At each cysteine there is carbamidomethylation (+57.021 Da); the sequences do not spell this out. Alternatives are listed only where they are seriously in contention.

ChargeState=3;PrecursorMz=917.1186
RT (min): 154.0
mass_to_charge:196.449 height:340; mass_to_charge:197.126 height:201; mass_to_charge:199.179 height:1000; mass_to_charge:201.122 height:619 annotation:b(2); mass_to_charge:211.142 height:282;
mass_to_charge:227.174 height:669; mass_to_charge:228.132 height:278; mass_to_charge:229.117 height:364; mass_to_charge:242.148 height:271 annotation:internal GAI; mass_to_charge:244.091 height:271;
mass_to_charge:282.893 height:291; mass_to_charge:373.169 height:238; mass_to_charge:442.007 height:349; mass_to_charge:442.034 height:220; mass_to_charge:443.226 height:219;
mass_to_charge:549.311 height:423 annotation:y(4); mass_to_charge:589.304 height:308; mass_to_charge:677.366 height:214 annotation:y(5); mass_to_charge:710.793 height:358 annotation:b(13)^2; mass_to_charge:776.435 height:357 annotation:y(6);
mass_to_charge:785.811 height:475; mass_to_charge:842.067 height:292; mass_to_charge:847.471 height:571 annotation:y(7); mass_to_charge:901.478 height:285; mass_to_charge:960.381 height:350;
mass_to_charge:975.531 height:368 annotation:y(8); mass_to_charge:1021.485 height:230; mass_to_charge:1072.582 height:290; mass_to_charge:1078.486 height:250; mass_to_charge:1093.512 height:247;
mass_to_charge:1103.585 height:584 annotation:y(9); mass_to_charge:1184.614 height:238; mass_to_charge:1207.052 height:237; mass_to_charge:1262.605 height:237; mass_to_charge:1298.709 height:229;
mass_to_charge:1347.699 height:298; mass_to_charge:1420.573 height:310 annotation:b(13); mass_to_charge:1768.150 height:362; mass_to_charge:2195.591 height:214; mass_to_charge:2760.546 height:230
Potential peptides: {"SLMEDCRDGGAIDLIQQAVQNLFR": "good, 90%"}
Elemental formula: C115H189N35O39S2
Error: +0.6 ppm
Intensity explained: 30%
Cleavages seen: 8 of 23
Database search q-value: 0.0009
Source protein: SKI3 subunit of superkiller complex (SKIC3, A0A671Y6Z5)
Taxon: Sparus aurata
Measured neutral mass: 2748.334 Da
Order taken from the database: S1-L2, M3-D13, N21-R24

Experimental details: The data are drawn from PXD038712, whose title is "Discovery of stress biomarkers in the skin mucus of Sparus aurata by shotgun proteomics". Species sampled: Sparus aurata. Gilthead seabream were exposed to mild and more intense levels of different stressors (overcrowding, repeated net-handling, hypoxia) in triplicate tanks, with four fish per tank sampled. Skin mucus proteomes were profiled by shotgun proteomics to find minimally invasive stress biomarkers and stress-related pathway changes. Experimental condition: material: skin mucus; treatment: hypoxia. Peptides were produced with trypsin as the protease. For these measurements the instrument was Q Exactive.